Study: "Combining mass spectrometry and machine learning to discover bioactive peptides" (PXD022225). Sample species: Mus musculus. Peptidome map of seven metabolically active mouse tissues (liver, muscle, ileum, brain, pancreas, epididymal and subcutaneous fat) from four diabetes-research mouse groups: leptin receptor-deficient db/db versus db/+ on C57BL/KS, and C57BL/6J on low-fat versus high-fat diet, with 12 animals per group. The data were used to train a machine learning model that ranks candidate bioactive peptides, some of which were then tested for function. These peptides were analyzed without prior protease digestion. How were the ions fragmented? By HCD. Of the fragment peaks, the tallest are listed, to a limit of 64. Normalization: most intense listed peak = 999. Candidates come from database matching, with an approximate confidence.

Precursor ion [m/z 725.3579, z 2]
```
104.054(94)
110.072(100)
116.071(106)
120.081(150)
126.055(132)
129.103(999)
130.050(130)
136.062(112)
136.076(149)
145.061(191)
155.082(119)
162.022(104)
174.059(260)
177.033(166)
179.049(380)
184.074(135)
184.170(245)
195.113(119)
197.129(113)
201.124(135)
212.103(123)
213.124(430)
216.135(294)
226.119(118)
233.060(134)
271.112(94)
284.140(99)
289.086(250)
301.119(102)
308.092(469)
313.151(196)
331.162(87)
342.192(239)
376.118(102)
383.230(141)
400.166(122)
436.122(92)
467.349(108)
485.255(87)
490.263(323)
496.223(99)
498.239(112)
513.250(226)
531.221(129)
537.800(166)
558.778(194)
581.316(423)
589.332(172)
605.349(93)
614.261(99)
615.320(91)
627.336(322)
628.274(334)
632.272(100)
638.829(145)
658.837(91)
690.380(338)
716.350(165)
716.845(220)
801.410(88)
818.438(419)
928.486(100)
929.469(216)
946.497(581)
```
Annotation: y4 at 490.263 | y5 at 589.332 | y6 at 690.380 | y7 at 818.438 | y8 at 946.497 | y9++ at 537.800 | y10++ at 581.316 | y11++ at 638.829 | b1 at 174.059 | b2 at 289.086 | b3 at 376.118 | b5 at 632.272 | b9++ at 558.778 | b10++ at 615.320 | b11++ at 658.837 | y7-NH3 at 801.410 | y8-H2O at 928.486 | y8-NH3 at 929.469 | b5-H2O at 614.261 | prec-H2O++ at 716.350 | prec-NH3++ at 716.845 | int. DSK-H2O at 313.151 | int. DSK at 331.162 | imm. M at 104.054
Assignment: (ac)-MDSKQQTVRLSD (99%)
Formula: C58H100N18O23S | Monoisotopic mass: 1448.6929 Da | Matched intensity: 39% | Backbone bonds with an ion: 11 of 11 | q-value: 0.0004